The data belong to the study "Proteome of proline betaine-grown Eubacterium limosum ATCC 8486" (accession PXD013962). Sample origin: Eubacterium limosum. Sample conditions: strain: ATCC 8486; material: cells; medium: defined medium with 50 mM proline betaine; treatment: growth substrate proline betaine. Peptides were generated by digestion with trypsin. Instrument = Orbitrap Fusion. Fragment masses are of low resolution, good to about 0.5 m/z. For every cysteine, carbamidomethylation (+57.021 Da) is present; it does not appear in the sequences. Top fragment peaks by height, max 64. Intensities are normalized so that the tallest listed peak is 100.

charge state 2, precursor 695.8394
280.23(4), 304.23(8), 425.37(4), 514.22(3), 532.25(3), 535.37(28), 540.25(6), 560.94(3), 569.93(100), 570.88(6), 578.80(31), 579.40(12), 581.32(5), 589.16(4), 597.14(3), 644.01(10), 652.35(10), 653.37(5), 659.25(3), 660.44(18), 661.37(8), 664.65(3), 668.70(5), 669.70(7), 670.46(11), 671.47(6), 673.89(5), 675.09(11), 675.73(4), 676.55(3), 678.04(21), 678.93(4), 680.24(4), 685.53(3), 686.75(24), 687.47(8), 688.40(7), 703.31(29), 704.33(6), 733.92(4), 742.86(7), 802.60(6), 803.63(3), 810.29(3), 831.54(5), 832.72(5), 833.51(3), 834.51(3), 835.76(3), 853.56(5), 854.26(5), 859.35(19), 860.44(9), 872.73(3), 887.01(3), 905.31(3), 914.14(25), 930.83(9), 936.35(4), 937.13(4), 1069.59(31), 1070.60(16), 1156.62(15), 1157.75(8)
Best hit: FSSPLGVYDFMK - 0.99
Modifications: none
Precursor mass error: +0.3 ppm
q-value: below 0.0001
Protein match: Histidinol dehydrogenase (hisD, A0AAC9QSJ8)
Protein positions: 375-386
Taxon: Eubacterium limosum
Measured neutral mass: 1389.664 Da
Fragment ions:
425.37	y3
540.25	y4
703.31	y5
859.35	y7
1069.59	y9
535.37	y9++
1156.62	y10
578.80	y10++
532.25	b5
569.93	y10-H2O++
304.23	b3-H2O
514.22	b5-H2O
670.46	b7-H2O
660.44	a7
686.75	precursor-H2O++
671.47	b7-H2O isotope
704.33	y5 isotope
860.44	y7 isotope
1070.60	y9 isotope
1157.75	y10 isotope